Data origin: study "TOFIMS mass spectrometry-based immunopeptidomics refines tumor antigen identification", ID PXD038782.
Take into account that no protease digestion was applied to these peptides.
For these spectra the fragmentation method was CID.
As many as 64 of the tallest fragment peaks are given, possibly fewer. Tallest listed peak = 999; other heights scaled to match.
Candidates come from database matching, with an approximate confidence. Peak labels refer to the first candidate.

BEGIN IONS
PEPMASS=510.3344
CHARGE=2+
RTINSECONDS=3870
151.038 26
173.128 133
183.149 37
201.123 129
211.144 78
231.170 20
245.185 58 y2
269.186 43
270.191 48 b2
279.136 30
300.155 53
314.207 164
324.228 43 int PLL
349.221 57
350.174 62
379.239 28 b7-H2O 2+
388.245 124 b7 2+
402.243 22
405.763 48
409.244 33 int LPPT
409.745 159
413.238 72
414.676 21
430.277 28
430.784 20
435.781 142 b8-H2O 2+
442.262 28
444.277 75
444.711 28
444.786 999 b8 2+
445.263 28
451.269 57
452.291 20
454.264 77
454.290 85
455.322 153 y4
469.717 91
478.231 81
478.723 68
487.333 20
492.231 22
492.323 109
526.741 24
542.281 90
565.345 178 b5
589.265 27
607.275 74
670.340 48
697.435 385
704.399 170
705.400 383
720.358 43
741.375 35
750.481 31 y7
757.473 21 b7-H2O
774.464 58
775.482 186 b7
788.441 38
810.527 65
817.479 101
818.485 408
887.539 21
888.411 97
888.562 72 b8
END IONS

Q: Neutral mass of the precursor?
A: Taking the proton mass 1.00728 off the m/z and then multiplying by 2 gives 1018.654 Da.

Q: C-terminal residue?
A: Leucine or isoleucine (L/I)

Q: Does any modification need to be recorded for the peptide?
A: No, nothing to report.

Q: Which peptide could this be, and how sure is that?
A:
1. RLPPTPLLL - 85%